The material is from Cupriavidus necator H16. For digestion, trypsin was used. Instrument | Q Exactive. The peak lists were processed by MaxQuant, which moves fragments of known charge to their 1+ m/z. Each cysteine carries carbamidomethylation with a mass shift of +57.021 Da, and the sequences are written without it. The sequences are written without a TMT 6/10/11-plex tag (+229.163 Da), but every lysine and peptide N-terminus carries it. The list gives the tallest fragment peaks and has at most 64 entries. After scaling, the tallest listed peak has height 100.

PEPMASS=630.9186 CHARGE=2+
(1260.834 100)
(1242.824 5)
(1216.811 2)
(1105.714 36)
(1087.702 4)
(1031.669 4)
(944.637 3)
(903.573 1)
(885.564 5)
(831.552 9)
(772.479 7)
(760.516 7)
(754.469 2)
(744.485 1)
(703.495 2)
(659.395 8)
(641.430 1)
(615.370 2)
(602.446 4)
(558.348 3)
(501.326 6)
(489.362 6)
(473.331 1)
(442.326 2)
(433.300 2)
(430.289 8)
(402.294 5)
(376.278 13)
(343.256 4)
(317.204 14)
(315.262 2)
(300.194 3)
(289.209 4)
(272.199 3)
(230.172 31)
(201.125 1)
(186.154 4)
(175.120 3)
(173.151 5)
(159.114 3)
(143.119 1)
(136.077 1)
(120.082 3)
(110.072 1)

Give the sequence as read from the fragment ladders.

The precursor at m/z 630.9186 with charge 2+ has a neutral mass of 1259.823 Da.

y-ion ladder, read starting at the C-terminus, from H2O plus a proton (19.018):
y1 376.278: +357.260 = K(+229.16)
y2 489.362: +113.084 = L/I
y3 602.446: +113.084 = L/I
y4 703.495: +101.049 = T
y5 760.516: +57.021 = G
y6 831.552: +71.036 = A
y7 944.637: +113.085 = L/I
Mass difference, last y ion to MH+: 316.19 = S with the terminal +229.16

b ions: N-terminus first, starting mass one proton (1.007):
b1 317.204: +316.197 = S with the terminal +229.16
b2 430.289: +113.085 = L/I
b3 501.326: +71.037 = A
b4 558.348: +57.022 = G
b5 659.395: +101.047 = T
b6 772.479: +113.084 = L/I
b7 885.564: +113.085 = L/I
Last b ion to MH+ minus water: 357.26 = K(+229.16)

Match = SIAGTLLK, mass (calc.) = 1259.822 Da. Note that the steps do not separate L from I.

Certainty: confident, 99%
Assigned peaks: 230.172 -> intact tag, 289.209 -> a1, 317.204 -> b1, 376.278 -> y1, 402.294 -> a2, 430.289 -> b2, 473.331 -> a3, 489.362 -> y2, 501.326 -> b3, 558.348 -> b4, 602.446 -> y3, 659.395 -> b5, 703.495 -> y4, 744.485 -> a6, 754.469 -> b6-H2O, 760.516 -> y5, 772.479 -> b6, 831.552 -> y6, 885.564 -> b7, 944.637 -> y7, 1260.834 -> prec